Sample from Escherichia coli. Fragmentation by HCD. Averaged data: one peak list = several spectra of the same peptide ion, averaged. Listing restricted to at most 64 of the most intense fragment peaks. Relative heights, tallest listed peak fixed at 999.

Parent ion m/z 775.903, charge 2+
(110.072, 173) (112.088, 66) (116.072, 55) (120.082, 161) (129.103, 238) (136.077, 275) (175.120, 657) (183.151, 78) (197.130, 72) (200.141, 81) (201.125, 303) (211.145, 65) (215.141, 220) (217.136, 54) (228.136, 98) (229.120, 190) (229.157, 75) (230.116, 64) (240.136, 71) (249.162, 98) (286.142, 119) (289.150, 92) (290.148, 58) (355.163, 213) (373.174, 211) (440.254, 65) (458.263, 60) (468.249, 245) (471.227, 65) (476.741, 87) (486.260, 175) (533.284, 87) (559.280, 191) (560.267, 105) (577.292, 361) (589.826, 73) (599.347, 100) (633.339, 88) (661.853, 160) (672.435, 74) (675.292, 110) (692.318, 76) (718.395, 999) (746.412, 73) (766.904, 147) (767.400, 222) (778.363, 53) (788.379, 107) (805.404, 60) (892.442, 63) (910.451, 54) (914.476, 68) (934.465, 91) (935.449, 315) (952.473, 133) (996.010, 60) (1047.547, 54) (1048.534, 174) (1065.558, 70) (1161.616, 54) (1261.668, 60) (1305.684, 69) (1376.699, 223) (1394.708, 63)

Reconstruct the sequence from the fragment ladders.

The precursor sits at m/z 775.903 with charge 2+, so the neutral mass is 1549.791 Da.

y ions: C-terminus first, starting mass water plus a proton (19.018):
y1 175.120: +156.102 = R
y2 290.148: +115.028 = D
y4 577.292: +287.144 = possibly M + R, or T + W
y5 692.318: +115.026 = D
y6 805.404: +113.086 = L/I
y7 952.473: +147.069 = F
y8 1065.558: +113.085 = L/I
Going from the last y ion to the whole peptide (MH+): 485.24 = an open gap

b series read N-terminus first; origin at a proton (1.007):
b2 229.120: +228.113 = possibly D + L/I, or E + V, or M + P
b3 286.142: +57.022 = G
b4 373.174: +87.032 = S
b5 486.260: +113.086 = L/I
b6 599.347: +113.087 = L/I
b7 746.412: +147.065 = F
b 1261.668: +515.256 = an open gap
b 1376.699: +115.031 = D
Whole peptide (MH+, less water) minus the last b ion: 156.09 = R

Putting the steps together: {228.113}GSLLFLD{287.144}DR. This is not a full sequence. L is written for L/I.

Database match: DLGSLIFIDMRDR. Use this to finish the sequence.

228.113 Da is DL, whose residues add up to 228.111.
287.144 Da is MR, whose residues add up to 287.142.
The peptide's calculated mass is 1549.792 Da.

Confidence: very strong, 99%
Marked peaks: 175.120 y(1), 290.148 y(2), 577.292 y(4), 692.318 y(5), 805.404 y(6), 952.473 y(7), 476.741 y(7) 2+, 1065.558 y(8), 533.284 y(8) 2+, 589.826 y(9) 2+, 633.339 y(10) 2+, 661.853 y(11) 2+, 718.395 y(12) 2+, 229.120 b(2), 286.142 b(3), 373.174 b(4), 486.260 b(5), 599.347 b(6), 746.412 b(7), 1261.668 b(11), 1376.699 b(12), 559.280 y(4)-H2O, 560.267 y(4)-NH3, 675.292 y(5)-NH3, 788.379 y(6)-NH3, 934.465 y(7)-H2O, 935.449 y(7)-NH3, 1047.547 y(8)-H2O, 1048.534 y(8)-NH3, 1161.616 y(9)-NH3, 355.163 b(4)-H2O, 468.249 b(5)-H2O, 201.125 a(2), 458.263 a(5), 766.904 precursor-H2O 2+, 767.400 precursor-NH3 2+, 112.088 immonium R-NH3, 120.082 immonium F